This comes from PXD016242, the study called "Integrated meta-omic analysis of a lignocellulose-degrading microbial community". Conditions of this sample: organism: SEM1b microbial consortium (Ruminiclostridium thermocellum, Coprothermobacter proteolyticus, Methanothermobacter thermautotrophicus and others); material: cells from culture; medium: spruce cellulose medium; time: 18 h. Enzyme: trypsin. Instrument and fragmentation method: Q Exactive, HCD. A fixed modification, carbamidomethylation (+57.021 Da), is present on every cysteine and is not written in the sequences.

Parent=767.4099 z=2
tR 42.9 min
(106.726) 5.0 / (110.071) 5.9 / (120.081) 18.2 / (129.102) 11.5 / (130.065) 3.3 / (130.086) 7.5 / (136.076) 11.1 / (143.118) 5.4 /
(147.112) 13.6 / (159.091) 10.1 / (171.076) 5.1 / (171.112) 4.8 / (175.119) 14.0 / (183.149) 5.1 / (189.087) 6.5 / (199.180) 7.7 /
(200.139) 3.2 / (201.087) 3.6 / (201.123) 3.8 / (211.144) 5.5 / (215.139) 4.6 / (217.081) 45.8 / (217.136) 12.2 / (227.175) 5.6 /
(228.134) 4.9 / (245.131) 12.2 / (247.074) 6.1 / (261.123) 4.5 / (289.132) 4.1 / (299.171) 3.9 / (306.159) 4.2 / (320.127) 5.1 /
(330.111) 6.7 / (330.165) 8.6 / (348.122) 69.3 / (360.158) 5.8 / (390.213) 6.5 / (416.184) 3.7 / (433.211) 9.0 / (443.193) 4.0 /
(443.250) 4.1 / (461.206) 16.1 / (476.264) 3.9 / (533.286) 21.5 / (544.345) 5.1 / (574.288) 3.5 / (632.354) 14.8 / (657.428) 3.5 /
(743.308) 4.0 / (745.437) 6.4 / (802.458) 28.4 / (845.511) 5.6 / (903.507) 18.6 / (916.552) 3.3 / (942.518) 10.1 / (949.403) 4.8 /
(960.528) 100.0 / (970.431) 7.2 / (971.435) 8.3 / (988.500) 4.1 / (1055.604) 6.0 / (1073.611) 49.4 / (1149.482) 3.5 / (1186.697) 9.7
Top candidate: TDMLLGTGLVGGIMR [high]
Calculated monoisotopic mass: 1532.8055 Da | Mass error: -0.1 ppm | Bonds covered: 12 of 14 | Observed mass: 1532.805 Da
Peaks accounted for:
960.528	y10
348.122	b3
1073.611	y11
217.081	b2
802.458	y8
533.286	y5
903.507	y9
461.206	b4
632.354	y6
175.119	y1
245.131	internal-ML
217.136	internal-ML-CO
942.518	y10-H2O
1186.697	y12
433.211	a4
199.180	internal-LL-CO
330.111	b3-H2O
189.087	a2
745.437	y7
247.074	internal-DM
1055.604	y11-H2O
360.158	internal-DML
227.175	internal-LL
143.118	internal-LG-CO
320.127	a3
228.134	internal-GGI
171.112	internal-LG
306.159	y2
443.250	y9-H2O 2+
289.132	y2-NH3
443.193	b4-H2O
476.264	y4
574.288	b5